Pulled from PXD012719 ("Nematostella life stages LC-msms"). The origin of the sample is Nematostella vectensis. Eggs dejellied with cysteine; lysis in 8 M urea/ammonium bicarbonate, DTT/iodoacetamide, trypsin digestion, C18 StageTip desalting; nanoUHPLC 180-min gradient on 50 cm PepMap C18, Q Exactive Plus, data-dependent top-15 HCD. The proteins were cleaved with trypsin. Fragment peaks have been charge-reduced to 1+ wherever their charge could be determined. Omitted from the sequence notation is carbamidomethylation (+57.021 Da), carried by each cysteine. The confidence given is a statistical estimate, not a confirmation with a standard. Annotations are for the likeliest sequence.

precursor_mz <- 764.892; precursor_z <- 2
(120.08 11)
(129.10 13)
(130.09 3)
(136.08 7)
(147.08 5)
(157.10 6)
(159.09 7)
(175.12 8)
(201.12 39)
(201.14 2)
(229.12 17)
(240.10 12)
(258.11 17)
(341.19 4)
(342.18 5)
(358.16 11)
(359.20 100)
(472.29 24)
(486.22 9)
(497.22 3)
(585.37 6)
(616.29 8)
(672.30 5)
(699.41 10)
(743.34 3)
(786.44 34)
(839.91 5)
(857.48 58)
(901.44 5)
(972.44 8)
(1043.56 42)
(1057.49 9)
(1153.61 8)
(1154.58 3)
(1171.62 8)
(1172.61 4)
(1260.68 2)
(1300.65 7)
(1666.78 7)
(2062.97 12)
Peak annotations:
- 159.09: immonium W
- 175.12: y1
- 201.12: a2
- 229.12: b2
- 240.10: EQ-H2O internal
- 258.11: EQ internal
- 341.19: y3-H2O
- 342.18: y3-NH3
- 358.16: b3
- 359.20: y3
- 472.29: y4
- 486.22: b4
- 585.37: y5
- 672.30: b5
- 699.41: y6
- 743.34: b6
- 786.44: y7
- 857.48: y8
- 1043.56: y9
- 1057.49: b9
- 1153.61: y10-H2O
- 1171.62: y10
Potential peptides:
1. DIEQWASNLLPSR (confidence 99%)
Modified residues: none | Intensity explained: 80% | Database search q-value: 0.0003 | Source protein: 40S ribosomal protein S15a (NEMVEDRAFT_v1g159589, A7RJV0) | Protein positions: 85-97 | Neutral mass: 1527.769 Da | Stretches of unproven order: D1-I2, P11-S12